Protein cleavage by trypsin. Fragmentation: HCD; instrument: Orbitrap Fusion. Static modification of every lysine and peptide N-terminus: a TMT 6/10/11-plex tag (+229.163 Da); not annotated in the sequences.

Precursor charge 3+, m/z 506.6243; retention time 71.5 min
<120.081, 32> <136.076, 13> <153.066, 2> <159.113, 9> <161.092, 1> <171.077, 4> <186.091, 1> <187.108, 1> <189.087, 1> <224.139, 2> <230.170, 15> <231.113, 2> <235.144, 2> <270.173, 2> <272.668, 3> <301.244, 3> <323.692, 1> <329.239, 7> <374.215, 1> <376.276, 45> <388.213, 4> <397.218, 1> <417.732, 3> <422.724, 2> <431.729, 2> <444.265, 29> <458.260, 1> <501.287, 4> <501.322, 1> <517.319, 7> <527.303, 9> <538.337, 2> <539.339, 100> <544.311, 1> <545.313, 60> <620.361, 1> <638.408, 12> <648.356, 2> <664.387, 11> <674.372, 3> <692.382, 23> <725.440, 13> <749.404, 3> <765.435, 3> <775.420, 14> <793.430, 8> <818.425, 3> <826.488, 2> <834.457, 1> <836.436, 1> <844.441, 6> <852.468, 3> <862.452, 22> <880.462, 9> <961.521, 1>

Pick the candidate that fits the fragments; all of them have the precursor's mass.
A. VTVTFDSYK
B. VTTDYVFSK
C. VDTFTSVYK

C
The b and y ion matches total 4 for A, 2 for B and 12 for C.

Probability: 99%
Identified fragments: y1 (376.276) | y2 (539.339) | y2++ (270.173) | y3 (638.408) | y4 (725.440) | y5 (826.488) | y8+++ (397.218) | b1 (329.239) | b2 (444.265) | b3 (545.313) | b4 (692.382) | b5 (793.430) | b6 (880.462) | b3-H2O (527.303) | b4-H2O (674.372) | b5-H2O (775.420) | b6-H2O (862.452) | b7-H2O (961.521) | a1 (301.244) | a3 (517.319) | a4 (664.387) | a5 (765.435) | a6 (852.468) | int SV-CO (159.113) | int TS-CO (161.092) | int TS-H2O (171.077) | int SV (187.108) | int TS (189.087) | imm(F) (120.081) | imm(Y) (136.076) | whole tag (230.170)